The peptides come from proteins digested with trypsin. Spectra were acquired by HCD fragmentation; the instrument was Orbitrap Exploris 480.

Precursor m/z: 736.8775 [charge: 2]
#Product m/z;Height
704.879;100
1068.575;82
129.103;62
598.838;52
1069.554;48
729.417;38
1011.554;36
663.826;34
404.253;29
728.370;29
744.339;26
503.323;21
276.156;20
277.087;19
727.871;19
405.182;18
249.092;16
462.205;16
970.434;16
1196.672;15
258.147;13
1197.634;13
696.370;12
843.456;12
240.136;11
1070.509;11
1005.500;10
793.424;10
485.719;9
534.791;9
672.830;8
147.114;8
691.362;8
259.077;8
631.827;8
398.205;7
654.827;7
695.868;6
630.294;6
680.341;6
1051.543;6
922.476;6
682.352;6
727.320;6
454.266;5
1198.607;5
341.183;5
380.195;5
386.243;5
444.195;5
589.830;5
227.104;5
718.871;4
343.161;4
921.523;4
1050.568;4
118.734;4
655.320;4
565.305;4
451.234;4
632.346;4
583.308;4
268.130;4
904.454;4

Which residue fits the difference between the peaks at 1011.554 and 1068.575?
Observed 57.021, residue mass 57.021, matched to glycine (G).

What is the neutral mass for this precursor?
1471.740 Da, which is the difference m/z − 1.00728 multiplied by 2.

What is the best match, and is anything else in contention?
M[+15.9949]EKGPANPEVKEK
Confidence in the match: very high, 99%

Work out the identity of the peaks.
mz,ion
129.103,y1-H2O
147.114,y1
227.104,internal PE
249.092,a2
258.147,y2-H2O
259.077,b2-H2O
276.156,y2
277.087,b2
341.183,b3-CH4SO
380.195,internal PANP
386.243,y3-H2O
398.205,b4-CH4SO
404.253,y3
405.182,b3
444.195,b4-H2O
454.266,internal PEVK
462.205,b4
485.719,b9^2
503.323,y4
534.791,y10^2
583.308,internal PEVKE
589.830,y11-H2O^2
598.838,y11^2
630.294,b6
663.826,b12^2
680.341,b7-CH4SO
704.879,parent-CH4SO^2
727.871,parent-H2O^2
728.370,parent-NH3^2
729.417,y6
744.339,b7
843.456,y7
970.434,b9
1005.500,b10-CH4SO
1011.554,y9
1050.568,y10-H2O
1051.543,y10-NH3
1068.575,y10
1196.672,y11

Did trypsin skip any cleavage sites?
Yes, 2; the enzyme did not cut after K3 and K11.

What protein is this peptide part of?
MarR-type HTH domain (DEACI_0670, A0A8S0WW30), residues 1 to 13.